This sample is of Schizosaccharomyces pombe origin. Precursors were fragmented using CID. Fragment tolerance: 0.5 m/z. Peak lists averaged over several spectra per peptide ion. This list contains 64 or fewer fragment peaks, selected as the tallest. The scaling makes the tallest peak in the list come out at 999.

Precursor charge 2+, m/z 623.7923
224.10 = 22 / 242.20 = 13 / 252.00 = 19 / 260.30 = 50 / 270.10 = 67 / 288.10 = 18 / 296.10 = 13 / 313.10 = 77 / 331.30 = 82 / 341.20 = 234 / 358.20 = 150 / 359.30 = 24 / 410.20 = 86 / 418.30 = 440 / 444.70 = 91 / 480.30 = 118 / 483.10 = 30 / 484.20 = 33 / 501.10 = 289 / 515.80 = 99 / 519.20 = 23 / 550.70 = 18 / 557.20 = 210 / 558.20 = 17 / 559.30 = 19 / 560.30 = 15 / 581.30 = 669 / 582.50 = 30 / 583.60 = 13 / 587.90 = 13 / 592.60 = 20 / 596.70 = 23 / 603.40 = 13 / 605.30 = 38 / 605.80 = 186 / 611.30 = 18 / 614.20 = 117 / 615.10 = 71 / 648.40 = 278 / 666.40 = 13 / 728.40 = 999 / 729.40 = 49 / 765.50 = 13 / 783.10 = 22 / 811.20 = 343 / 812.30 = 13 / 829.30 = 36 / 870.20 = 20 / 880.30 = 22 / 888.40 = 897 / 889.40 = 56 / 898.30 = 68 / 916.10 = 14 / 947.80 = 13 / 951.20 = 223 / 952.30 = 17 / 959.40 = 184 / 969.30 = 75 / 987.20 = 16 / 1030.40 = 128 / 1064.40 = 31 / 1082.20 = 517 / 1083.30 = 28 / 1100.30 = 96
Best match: ESAAC(cam)FYSALK
Confidence in the match: secure
Bonds covered: 9 of 10; Source protein: Mitochondrial import receptor subunit tom20 (tom20, O14225); Species: Schizosaccharomyces pombe; Stretches of unproven order: E1-S2
Explained peaks: {"260.30": "y2", "331.30": "y3", "418.30": "y4", "581.30": "y5", "728.40": "y6", "888.40": "y7", "444.70": "y7(2+)", "959.40": "y8", "480.30": "y8(2+)", "1030.40": "y9", "515.80": "y9(2+)", "288.10": "b3", "519.20": "b5", "829.30": "b7", "1100.30": "b10", "313.10": "y3-H2O", "270.10": "b3-H2O", "341.20": "b4-H2O", "501.10": "b5-H2O", "811.20": "b7-H2O", "898.30": "b8-H2O", "969.30": "b9-H2O", "729.40": "y6+i", "812.30": "b7-H2O+i", "889.40": "y7+i"}